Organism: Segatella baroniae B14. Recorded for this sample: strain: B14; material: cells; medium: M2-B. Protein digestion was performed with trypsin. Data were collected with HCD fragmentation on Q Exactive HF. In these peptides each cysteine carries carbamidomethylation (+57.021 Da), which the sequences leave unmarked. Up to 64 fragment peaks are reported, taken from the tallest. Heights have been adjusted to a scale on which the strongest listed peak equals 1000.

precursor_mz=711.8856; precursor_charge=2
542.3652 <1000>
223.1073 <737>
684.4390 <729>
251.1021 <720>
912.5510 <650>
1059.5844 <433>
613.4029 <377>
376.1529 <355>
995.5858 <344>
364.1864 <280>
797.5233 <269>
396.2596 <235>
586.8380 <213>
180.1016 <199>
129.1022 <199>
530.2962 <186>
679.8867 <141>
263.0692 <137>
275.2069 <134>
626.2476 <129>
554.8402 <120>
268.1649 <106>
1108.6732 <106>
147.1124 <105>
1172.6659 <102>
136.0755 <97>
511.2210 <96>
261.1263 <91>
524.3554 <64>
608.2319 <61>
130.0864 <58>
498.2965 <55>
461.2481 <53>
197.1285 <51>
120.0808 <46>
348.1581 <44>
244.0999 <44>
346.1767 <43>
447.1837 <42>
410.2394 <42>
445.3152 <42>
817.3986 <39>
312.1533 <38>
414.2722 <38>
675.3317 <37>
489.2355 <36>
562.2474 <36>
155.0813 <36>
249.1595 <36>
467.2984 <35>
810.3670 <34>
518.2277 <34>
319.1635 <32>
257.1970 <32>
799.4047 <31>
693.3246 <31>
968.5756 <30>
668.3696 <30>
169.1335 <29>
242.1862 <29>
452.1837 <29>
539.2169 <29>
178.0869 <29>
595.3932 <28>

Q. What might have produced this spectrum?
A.
  SYIM[Oxidation]DIAAPGLKK, probability 99%

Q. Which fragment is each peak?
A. 129.1022 -> y_1-H2O; 130.0864 -> y_1-NH3; 136.0755 -> imm. Y; 147.1124 -> y_1; 155.0813 -> internal PG; 223.1073 -> a_2; 242.1862 -> internal LK; 251.1021 -> b_2; 257.1970 -> y_2-H2O; 261.1263 -> internal IM[Oxidation]; 263.0692 -> internal M[Oxidation]D; 268.1649 -> internal PGL; 275.2069 -> y_2; 346.1767 -> b_3-H2O; 364.1864 -> b_3; 376.1529 -> internal IM[Oxidation]D; 396.2596 -> internal PGLK; 445.3152 -> y_4; 489.2355 -> internal IM[Oxidation]DI; 498.2965 -> y_10-CH4SO(2+); 511.2210 -> b_4; 530.2962 -> y_10(2+); 539.2169 -> internal YIM[Oxidation]D; 542.3652 -> y_5; 554.8402 -> y_11-CH4SO(2+); 562.2474 -> b_5-CH4SO; 586.8380 -> y_11(2+); 608.2319 -> b_5-H2O; 613.4029 -> y_6; 626.2476 -> b_5; 668.3696 -> y_12(2+); 675.3317 -> b_6-CH4SO; 679.8867 -> parent-CH4SO(2+); 684.4390 -> y_7; 797.5233 -> y_8; 810.3670 -> b_7; 912.5510 -> y_9; 995.5858 -> y_10-CH4SO; 1059.5844 -> y_10; 1108.6732 -> y_11-CH4SO; 1172.6659 -> y_11

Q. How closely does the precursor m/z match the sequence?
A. The theoretical value, m/z 711.8867, yields a relative error of -1.5 ppm.

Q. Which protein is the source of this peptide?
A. Small heat shock protein (hsp20, D8DTJ5), residues 45 to 57.

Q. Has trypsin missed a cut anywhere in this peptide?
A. The peptide has 1, after K12.